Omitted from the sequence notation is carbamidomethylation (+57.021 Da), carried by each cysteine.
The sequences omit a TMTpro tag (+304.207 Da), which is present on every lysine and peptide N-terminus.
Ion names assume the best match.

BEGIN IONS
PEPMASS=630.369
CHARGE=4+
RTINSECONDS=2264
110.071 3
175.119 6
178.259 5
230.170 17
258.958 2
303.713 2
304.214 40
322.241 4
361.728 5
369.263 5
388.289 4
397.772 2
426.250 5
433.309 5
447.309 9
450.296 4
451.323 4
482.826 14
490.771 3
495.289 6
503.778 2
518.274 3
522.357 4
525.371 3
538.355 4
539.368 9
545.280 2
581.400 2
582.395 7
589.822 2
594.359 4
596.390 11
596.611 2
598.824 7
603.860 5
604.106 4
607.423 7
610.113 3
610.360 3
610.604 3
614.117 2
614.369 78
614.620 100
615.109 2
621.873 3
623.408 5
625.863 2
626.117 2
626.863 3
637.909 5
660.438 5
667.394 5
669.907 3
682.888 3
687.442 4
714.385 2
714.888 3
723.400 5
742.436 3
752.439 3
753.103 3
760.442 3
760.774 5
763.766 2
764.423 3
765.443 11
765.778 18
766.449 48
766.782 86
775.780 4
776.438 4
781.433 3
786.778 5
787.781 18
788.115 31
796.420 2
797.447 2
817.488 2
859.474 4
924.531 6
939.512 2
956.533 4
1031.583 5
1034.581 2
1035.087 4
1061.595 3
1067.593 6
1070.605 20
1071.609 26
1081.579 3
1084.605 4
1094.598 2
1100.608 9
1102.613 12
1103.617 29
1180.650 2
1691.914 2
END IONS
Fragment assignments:
ion	m/z
y1	175.12
y2++	304.21
y3++	361.73
b1++	369.26
b2++	397.77
y4++	426.25
b3++	447.31
b4++	482.83
y5++	490.77
b5++	539.37
b6++	596.39
y2	607.42
parent-CH4SO++++	614.37
parent-CH4SO++++ 13C	614.62
parent-H2O++++	625.86
parent-NH3++++	626.12
b7++	669.91
y6	1081.58
y7	1180.65
Peptide matches:
* KGVAINM[+15.9949]VTEEDKR (prob. 99%)
Molecular formula: C90[13C]21H191N23[15N]6O33S
Calculated monoisotopic mass: 2517.4406 Da
Matched intensity: 36%
Cleavages seen: 13 of 13
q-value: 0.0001
From protein: Eukaryotic initiation factor 4A-I (Eif4a1, P60843)
Protein positions: 369-382
Organism: Mus musculus
Order taken from the database: none

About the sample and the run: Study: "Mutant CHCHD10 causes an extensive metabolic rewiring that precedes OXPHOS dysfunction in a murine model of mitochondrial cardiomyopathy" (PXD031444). Organism of origin: Mus musculus. Enzymatic digestion was performed using trypsin. For these measurements the instrument was Orbitrap Fusion Lumos and fragmentation was done by HCD.